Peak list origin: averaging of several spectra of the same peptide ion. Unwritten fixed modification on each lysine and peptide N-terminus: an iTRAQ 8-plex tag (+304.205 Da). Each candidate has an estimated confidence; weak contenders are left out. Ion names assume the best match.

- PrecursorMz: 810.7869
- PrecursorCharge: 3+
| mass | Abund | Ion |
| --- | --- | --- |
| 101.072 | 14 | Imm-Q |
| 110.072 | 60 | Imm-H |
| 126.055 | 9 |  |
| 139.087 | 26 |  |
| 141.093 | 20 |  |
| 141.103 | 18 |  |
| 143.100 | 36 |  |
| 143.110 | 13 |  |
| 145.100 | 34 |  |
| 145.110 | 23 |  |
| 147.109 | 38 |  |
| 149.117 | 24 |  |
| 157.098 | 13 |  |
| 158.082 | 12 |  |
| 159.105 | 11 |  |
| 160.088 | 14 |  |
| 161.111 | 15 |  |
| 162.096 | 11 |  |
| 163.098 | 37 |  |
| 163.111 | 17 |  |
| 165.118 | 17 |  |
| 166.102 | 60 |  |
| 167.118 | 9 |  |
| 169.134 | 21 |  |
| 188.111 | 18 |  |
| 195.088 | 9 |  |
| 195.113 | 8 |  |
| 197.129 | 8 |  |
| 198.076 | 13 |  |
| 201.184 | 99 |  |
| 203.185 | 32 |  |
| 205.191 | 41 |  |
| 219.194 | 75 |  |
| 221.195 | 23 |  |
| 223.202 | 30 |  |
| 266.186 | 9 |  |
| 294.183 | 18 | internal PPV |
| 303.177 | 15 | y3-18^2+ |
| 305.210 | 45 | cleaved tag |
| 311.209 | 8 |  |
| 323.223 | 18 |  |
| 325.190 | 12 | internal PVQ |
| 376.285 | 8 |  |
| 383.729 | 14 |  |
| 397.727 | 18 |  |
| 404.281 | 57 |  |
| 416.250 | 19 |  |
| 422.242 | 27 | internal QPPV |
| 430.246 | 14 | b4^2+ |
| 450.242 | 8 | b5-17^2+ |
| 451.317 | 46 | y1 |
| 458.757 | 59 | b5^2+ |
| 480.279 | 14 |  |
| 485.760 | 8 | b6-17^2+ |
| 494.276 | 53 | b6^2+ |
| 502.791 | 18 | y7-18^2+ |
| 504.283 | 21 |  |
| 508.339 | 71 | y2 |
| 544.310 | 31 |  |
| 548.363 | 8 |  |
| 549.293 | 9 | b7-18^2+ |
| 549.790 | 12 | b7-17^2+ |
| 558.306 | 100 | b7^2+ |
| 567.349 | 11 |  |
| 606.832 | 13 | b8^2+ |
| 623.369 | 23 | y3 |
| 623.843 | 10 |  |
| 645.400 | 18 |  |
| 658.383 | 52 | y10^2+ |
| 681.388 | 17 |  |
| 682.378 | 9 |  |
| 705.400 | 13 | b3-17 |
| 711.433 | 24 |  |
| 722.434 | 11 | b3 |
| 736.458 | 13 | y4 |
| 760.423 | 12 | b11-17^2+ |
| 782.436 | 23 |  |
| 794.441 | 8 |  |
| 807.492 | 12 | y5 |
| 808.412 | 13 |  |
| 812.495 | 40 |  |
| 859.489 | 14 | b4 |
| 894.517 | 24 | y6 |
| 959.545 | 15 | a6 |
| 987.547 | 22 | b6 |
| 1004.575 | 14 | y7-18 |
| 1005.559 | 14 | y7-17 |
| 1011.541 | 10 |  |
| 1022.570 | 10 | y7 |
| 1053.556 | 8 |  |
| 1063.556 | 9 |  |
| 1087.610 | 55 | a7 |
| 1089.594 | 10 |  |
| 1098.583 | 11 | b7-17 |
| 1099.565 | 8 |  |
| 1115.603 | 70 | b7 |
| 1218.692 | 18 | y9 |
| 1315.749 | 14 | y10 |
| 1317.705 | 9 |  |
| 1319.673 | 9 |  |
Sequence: RFNHGAQPPVQSALDGK (confidence 0.99)
Mods: only the fixed ones | Monoisotopic mass: 2429.3389 Da | Explained intensity: 44% | Bond coverage: 13 of 16 | From protein: Esterase FrsA (frsA, P04335) | Position in protein: 26-42 | Species: Escherichia coli

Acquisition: Source organism: Escherichia coli. Fragmentation: HCD.